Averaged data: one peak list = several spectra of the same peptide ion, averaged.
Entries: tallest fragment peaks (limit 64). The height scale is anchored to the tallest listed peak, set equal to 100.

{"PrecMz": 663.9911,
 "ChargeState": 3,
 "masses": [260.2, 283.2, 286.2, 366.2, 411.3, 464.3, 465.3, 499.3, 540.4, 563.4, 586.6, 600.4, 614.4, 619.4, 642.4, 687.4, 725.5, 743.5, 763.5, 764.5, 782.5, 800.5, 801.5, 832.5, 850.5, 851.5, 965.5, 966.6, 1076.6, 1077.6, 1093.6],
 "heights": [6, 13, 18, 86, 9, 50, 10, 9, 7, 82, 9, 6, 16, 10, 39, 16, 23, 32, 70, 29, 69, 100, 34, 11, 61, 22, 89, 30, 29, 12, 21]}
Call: IDHIYTGPQDSSIVDAMK (firm, 99%)
Mods: none | Elemental formula: C86H136N22O30S | Theoretical neutral mass: 1988.9513 Da | Explained intensity: 91% | Cleavages seen: 10 of 17
Matched peaks: y4 at 464.3, y5 at 563.4, y7 at 763.5, y8 at 850.5, y9 at 965.5, y10 at 1093.6, b3 at 366.2, b5 at 642.4, b6 at 743.5, b7 at 800.5, y2-H2O at 260.2, y8-H2O at 832.5, y10-NH3 at 1076.6, b6-H2O at 725.5, b7-H2O at 782.5, b11²⁺ or a5 at 614.4, y4+i at 465.3, y7+i at 764.5, b7+i at 801.5, y8+i at 851.5, y9+i at 966.6, y10-NH3+i at 1077.6

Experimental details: The sample was obtained from Zea mays. The spectra were recorded with HCD fragmentation. Fragments were measured at unit resolution, so match them within 0.5 m/z.